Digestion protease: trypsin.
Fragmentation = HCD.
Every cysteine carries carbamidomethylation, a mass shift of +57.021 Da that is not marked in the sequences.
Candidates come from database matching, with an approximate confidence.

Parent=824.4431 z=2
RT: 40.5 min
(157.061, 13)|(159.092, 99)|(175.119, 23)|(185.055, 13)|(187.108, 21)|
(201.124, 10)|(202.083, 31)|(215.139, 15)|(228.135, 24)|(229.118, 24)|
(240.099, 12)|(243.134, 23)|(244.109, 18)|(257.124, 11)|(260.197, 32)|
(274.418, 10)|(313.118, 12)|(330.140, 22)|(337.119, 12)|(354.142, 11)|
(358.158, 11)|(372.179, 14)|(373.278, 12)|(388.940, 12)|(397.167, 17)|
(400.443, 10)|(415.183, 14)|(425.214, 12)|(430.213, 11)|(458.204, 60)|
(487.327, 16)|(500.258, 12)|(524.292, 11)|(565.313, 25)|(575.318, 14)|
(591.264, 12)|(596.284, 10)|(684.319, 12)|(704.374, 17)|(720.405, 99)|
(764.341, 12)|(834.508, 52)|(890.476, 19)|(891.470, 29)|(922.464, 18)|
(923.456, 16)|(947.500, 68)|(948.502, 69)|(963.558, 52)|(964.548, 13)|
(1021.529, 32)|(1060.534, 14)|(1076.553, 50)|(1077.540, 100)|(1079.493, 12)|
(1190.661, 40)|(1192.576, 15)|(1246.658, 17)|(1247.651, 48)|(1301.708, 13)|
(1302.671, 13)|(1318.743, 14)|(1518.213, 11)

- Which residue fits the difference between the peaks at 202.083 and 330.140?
  They sit 128.057 apart, and that matches glutamine (Q) (residue mass 128.059).

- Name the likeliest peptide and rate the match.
  SNQQNLESFLNIIK, probability 99%

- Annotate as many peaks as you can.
  458.204 b4, 834.508 y7, 963.558 y8, 1190.661 y10, 260.197 y2, 202.083 b2, 330.140 b3, 487.327 y4, 1318.743 y11, 1301.708 y11-NH3, 185.055 b2-NH3, 313.118 b3-NH3, 373.278 y3
Further peaks fit a co-eluting peptide: DLKDEYAQIDFIVSDPVVSYR/3 at m/z 824.75, with 175.119 y1, 229.118 b2, 425.214 y3, 720.405 y6, 922.464 y8, 1021.529 y9